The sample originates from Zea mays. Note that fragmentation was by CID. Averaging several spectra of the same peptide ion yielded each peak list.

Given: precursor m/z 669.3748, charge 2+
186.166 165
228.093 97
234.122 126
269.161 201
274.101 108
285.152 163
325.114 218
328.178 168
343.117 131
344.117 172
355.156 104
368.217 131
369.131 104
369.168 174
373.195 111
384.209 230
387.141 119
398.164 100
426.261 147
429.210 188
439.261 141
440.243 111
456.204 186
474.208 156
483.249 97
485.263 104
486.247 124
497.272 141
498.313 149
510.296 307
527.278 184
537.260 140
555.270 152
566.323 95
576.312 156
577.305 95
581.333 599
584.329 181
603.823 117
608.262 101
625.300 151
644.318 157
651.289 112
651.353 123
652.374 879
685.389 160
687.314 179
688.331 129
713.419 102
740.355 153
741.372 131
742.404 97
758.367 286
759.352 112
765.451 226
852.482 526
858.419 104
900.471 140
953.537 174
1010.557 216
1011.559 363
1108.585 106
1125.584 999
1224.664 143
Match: IVDGTSLAAAAVLH (very strong)
Chemical formula: C59H100N16O19
Order taken from the database: L13-H14
Matched peaks:
ion	m/z
y2	269.16
int(DGT)	274.10
int(AAAA)	285.15
b3	328.18
y3	368.22
y4	439.26
b5	486.25
y5	510.30
b6-H2O	555.27
y6	581.33
y13-H2O 2+	603.82
y7	652.37
y8	765.45
y9	852.48
y10	953.54
y11	1010.56
y12	1125.58
y13	1224.66